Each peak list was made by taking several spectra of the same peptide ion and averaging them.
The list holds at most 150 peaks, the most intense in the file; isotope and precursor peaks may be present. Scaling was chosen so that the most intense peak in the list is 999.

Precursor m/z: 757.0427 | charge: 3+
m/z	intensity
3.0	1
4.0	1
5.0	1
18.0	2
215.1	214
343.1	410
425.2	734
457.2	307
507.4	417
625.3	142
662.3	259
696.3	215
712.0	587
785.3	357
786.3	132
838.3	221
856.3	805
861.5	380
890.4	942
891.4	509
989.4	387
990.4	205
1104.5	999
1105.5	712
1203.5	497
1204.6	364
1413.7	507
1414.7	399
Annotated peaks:
  457.2 y3 +YFK
  890.4 y7
  989.4 y8 +V
  1104.5 y9 +D
  1203.5 y10 +V
  1413.7 y12 +PL
  343.1 b4
  785.3 b9
  856.3 b10 +A
  838.3 b10-H2O
  786.3 b9 isotope
  891.4 y7 isotope
  990.4 y8 isotope
  1105.5 y9 isotope
  1204.6 y10 isotope
  1414.7 y12 isotope
Proposed sequence: AAEAAGADQAPLVDVTQFGYFK
How sure: 90%
Modified residues: none | Elemental formula: C103H153N25O33 | Intensity explained: 72% | Order taken from the database: A1-A4, A5-Q9, P11-L12, T16-G19, Y20-K22

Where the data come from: Biological source: Zea mays. MS/MS fragmentation: HCD. MS2 resolution: low (0.5 m/z tolerance).